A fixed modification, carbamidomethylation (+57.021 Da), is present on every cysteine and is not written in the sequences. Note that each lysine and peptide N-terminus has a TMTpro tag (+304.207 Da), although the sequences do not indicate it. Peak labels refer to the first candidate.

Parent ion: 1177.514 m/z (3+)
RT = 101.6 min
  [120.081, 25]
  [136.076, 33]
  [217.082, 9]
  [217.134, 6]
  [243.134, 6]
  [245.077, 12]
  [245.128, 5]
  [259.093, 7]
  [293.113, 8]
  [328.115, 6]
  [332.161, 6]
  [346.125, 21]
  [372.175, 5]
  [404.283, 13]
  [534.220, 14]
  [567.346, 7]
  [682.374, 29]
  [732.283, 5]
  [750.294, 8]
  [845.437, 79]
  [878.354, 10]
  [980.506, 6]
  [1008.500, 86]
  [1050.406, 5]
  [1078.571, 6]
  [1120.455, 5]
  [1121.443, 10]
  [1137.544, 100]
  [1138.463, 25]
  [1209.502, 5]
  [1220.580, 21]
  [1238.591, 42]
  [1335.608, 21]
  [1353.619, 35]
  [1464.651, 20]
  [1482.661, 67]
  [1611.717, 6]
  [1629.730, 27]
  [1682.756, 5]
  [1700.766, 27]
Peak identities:
ion	m/z
y11	1138.463
y12	1209.502
b1	404.283
b2	567.346
b3	682.374
b4	845.437
b5	1008.500
b6	1137.544
b7	1238.591
b8	1353.619
b9	1482.661
b10	1629.730
b11	1700.766
y11-H2O	1120.455
y11-NH3	1121.443
b7-H2O	1220.580
b8-H2O	1335.608
b9-H2O	1464.651
b10-H2O	1611.717
b11-H2O	1682.756
a5	980.506
int. TD	217.082
int. PF-CO	217.134
int. IE	243.134
int. DE	245.077
int. PF	245.128
int. EE	259.093
int. YE	293.113
int. ETD-H2O	328.115
int. PFS	332.161
int. ETD	346.125
int. IEE	372.175
int. PFSSD	534.220
immonium F	120.081
immonium Y	136.076
Rank 1: VYDYYETDEFAIEEYSAPFSSDSEQGNA
Estimated confidence: 0.90
Other contenders: nothing close
Mods: only the fixed ones
Molecular formula: C151[13C]7H217N31[15N]2O59
Bonds covered: 13 of 27
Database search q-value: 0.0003
Measured neutral mass: 3529.520 Da
Stretches of unproven order: I12-S16, P18-A28

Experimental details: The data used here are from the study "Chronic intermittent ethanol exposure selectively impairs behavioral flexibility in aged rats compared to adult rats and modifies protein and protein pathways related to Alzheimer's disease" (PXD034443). The origin of the sample is Rattus norvegicus. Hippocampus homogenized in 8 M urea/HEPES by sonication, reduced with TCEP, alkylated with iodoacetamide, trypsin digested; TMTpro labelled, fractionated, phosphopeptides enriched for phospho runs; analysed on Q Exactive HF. Experimental condition: material: hippocampus; time: aged (70 weeks old at start); tmt mix: ethanol gavage and water gavage rats; fraction: 8. The peptides come from proteins digested with trypsin. The instrument in this experiment was Q Exactive HF.